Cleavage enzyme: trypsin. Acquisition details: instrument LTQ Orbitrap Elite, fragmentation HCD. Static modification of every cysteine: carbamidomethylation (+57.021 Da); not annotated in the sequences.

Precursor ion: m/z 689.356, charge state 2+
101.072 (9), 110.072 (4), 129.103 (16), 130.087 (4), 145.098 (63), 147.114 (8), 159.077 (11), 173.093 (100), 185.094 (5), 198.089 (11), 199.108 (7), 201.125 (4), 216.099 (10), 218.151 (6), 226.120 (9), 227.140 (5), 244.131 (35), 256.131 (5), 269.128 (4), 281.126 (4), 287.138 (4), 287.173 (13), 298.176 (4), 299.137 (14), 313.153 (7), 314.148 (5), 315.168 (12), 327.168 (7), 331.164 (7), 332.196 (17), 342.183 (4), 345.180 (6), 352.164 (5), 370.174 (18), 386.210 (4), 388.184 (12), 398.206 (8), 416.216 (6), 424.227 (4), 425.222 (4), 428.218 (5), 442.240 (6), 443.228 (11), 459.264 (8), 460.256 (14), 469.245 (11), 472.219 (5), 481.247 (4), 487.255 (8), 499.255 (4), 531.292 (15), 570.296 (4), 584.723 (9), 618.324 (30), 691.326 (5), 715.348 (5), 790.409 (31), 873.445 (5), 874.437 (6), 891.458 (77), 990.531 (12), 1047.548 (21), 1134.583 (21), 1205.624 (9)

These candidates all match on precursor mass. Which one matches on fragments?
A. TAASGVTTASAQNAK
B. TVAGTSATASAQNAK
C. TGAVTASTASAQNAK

A, sequence TAASGVTTASAQNAK.

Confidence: very high, 99%
Annotated peaks:
imm. Q 101.072
y1-H2O 129.103
y1-NH3 130.087
a2 145.098
y1 147.114
int(AS) 159.077
b2 173.093
int(ASG-H2O) 198.089
y2-NH3 201.125
int(ASG) 216.099
y2 218.151
b3-H2O 226.120
b3 244.131
int(SAQ-H2O) 269.128
int(SAQ) 287.138
b4-H2O 313.153
int(AQN) 314.148
y3-NH3 315.168
b4 331.164
y3 332.196
int(SGVT) 345.180
b5-H2O 370.174
b5 388.184
y4-H2O 442.240
y4-NH3 443.228
y4 460.256
b6-H2O 469.245
b6 487.255
y5 531.292
b7-H2O 570.296
y6 618.324
y8 790.409
y9-H2O 873.445
y9-NH3 874.437
y9 891.458
y10 990.531
y11 1047.548
y12 1134.583
y13 1205.624